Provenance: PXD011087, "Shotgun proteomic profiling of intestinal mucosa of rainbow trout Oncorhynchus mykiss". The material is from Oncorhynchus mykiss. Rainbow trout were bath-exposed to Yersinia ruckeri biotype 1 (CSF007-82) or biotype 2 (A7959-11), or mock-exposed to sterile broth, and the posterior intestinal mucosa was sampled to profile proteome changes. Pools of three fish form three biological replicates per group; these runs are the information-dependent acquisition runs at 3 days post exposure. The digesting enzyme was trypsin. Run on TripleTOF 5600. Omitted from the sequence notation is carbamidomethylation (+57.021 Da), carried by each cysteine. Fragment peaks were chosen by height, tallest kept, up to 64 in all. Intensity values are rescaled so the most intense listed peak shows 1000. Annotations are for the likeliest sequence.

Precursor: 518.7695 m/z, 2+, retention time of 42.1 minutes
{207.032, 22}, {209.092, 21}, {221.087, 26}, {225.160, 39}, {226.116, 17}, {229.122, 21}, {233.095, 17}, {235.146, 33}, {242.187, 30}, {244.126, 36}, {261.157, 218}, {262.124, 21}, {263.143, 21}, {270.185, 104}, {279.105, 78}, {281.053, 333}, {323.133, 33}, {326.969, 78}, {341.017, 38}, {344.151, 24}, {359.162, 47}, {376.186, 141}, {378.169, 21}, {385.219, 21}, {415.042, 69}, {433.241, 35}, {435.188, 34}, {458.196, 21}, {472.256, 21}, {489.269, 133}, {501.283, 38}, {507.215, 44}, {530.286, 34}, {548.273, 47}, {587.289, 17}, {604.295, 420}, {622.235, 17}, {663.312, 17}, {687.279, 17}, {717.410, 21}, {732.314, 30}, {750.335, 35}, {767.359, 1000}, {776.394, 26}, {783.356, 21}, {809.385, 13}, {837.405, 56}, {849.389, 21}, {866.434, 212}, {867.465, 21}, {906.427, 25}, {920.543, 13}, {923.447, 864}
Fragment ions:
- 261.157: y_2
- 376.186: y_3
- 489.269: y_4
- 604.295: y_5
- 767.359: y_6
- 866.434: y_7
- 923.447: y_8
- 270.185: b_3
- 433.241: b_4
- 548.273: b_5
- 776.394: b_7
- 244.126: y_2-NH3
- 359.162: y_3-NH3
- 750.335: y_6-NH3
- 849.389: y_7-NH3
- 906.427: y_8-NH3
- 242.187: a_3
- 229.122: internal-DI
- 235.146: internal-VY-CO
- 263.143: internal-VY
- 378.169: internal-VYD
- 435.188: internal-GVYD
- 507.215: internal-YDID
Proposed peptide: LGVYDIDNK
Confidence: 0.99
PTMs: none; Error: +0.7 ppm; Cleavages seen: 7 of 8; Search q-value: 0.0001; Observed mass: 1035.524 Da